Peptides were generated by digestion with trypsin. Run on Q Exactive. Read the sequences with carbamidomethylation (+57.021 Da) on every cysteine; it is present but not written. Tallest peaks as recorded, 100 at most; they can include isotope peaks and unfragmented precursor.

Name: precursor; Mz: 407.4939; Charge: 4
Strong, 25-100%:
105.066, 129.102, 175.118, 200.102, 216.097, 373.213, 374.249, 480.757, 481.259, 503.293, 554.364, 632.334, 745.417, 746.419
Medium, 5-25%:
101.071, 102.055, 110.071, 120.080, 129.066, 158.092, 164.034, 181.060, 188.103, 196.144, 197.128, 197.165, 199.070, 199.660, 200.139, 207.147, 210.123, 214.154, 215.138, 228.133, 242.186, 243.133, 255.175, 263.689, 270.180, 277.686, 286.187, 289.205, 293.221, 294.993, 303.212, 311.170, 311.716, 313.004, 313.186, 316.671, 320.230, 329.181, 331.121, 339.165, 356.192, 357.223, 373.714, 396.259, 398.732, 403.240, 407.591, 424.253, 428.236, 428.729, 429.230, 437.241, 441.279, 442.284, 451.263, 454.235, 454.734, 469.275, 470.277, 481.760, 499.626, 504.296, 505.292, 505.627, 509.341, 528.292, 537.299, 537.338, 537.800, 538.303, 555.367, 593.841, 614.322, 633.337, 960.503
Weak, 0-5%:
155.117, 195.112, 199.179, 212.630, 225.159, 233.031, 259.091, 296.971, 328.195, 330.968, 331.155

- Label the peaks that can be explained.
  imm. Q 101.07 | imm. E 102.06 | y(1)-NH3 158.09 | y(1) 175.12 | internal SQ-CO 188.10 | internal AQ 200.10 | internal KA 200.14 | b(4)-NH3++ 212.63 | internal LE-CO 215.14 | internal SQ 216.10 | b(2)-NH3 225.16 | b(2) 242.19 | internal LE 243.13 | internal EE 259.09 | b(5)++ 277.69 | y(2)-NH3 286.19 | y(2) 303.21 | internal LSQ-H2O 311.17 | internal AQL 313.19 | y(5)++ 316.67 | internal KAQ 328.20 | internal LSQ 329.18 | y(3)-NH3 357.22 | y(6)++ 373.21 | y(6)++ M+1 373.71 | y(3) 374.25 | b(4)-NH3 424.25 | y(7)-H2O++ 428.24 | y(7)-NH3++ 428.73 | y(7)-NH3++ M+1 429.23 | y(7)++ 437.24 | b(4) 441.28 | b(4) M+1 442.28 | y(8)++ 480.76 | y(8)++ M+1 481.26 | y(8)++ M+2 481.76 | y(4) 503.29 | y(4) M+1 504.30 | y(13)+++ 505.29 | y(9)-H2O++ 528.29 | y(9)++ 537.30 | b(5)-NH3 537.34 | y(9)++ M+1 537.80 | y(9)++ M+2 538.30 | b(5) 554.36 | b(5) M+1 555.37 | y(10)++ 593.84 | y(5)-H2O 614.32 | y(5) 632.33 | y(5) M+1 633.34 | y(6) 745.42 | y(6) M+1 746.42 | y(8) 960.50

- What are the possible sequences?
  LKAQLLSQLEEAKR (confidence 99%)

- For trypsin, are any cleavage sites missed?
  missed=2; after K2 and K13.